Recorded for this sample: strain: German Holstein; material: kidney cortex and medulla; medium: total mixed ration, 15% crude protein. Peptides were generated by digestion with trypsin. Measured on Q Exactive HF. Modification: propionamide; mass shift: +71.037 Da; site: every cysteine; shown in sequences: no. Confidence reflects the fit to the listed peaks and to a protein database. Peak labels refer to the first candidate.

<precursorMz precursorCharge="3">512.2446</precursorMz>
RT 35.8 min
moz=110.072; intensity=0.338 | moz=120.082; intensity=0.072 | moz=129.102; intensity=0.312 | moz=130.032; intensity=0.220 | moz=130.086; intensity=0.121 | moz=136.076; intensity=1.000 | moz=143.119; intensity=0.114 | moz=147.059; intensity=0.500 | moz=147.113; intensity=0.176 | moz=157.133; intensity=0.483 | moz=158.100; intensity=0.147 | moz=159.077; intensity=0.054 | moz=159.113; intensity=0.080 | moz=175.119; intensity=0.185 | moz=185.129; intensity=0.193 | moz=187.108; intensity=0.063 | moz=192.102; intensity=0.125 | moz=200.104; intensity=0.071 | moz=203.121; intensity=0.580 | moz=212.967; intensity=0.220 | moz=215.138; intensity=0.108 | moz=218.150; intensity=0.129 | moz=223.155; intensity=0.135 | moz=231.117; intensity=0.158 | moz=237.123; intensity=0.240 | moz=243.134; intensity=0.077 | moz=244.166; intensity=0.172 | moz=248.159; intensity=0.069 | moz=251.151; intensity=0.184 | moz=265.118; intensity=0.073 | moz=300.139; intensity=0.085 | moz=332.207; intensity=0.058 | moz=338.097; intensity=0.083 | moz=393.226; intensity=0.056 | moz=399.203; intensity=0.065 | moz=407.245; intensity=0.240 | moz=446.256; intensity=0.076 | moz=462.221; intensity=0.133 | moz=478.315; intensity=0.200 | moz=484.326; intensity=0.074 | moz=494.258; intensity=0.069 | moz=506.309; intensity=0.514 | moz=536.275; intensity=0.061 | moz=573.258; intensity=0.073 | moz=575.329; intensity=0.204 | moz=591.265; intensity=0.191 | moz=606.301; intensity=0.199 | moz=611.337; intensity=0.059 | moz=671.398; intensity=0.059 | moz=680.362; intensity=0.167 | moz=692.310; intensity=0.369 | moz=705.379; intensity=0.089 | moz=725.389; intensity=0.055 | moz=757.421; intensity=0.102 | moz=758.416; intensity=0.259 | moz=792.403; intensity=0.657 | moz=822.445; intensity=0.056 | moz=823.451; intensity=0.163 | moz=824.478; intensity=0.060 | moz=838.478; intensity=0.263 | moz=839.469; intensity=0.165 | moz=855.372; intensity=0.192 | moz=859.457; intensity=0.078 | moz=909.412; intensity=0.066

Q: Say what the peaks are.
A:
- 147.113: y1 +K
- 218.150: y2 +A
- 462.221: y4 +DE
- 591.265: y5 +E
- 692.310: y6 +T
- 855.372: y7 +Y
- 251.151: b2 +HL
- 407.245: b4 +VG
- 506.309: b5 +V
- 680.362: b6 +C
- 129.102: y1-H2O
- 130.086: y1-NH3
- 573.258: y5-H2O
- 332.207: b3-H2O
- 223.155: a2
- 478.315: a5
- 110.072: H immonium
- 136.076: Y immonium

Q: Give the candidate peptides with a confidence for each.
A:
1. HLVGVCYTEDEAK, probability 99%

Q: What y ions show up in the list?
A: y1, y2, y4, y5, y6 and y7.

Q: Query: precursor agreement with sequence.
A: The error is -0.9 ppm, given a calculated m/z of 512.2451.

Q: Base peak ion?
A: m/z 136.076 represents Y immonium, namely the immonium ion of tyrosine.